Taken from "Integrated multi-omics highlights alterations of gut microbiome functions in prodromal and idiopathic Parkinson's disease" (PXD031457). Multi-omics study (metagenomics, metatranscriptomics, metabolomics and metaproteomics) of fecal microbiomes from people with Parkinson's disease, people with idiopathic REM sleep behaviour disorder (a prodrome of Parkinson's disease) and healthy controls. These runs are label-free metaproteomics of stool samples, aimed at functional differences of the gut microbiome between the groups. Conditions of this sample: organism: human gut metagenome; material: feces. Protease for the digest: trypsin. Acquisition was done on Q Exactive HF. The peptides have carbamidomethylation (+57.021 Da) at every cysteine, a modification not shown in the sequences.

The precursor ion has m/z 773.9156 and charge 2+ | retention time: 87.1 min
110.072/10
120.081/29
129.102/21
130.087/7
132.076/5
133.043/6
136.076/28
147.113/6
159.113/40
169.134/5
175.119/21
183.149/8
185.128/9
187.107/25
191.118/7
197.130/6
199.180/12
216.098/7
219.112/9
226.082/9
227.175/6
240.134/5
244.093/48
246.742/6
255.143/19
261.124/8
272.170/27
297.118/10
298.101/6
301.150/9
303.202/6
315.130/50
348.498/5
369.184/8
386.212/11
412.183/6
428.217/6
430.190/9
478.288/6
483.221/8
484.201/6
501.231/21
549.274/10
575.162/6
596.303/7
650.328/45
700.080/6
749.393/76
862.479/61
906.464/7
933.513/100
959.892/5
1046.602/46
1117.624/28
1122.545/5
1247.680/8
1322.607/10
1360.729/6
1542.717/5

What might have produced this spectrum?
SVNEALAIVTYNPR - 0.99

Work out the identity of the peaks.
175.119 -> y1 | 272.170 -> y2 | 386.212 -> y3 | 549.274 -> y4 | 650.328 -> y5 | 749.393 -> y6 | 862.479 -> y7 | 933.513 -> y8 | 1046.602 -> y9 | 1117.624 -> y10 | 1360.729 -> y12 | 187.107 -> b2 | 301.150 -> b3 | 430.190 -> b4 | 501.231 -> b5 | 255.143 -> y2-NH3 | 369.184 -> y3-NH3 | 412.183 -> b4-H2O | 483.221 -> b5-H2O | 484.201 -> b5-NH3 | 596.303 -> b6-H2O | 159.113 -> a2 | 185.128 -> internal AL | 216.098 -> internal NE-CO | 226.082 -> internal NE-H2O | 244.093 -> internal NE | 297.118 -> internal NEA-H2O | 315.130 -> internal NEA | 136.076 -> Imm-Y

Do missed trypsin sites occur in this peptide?
Missed sites: 0.

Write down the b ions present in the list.
b2, b3, b4 and b5.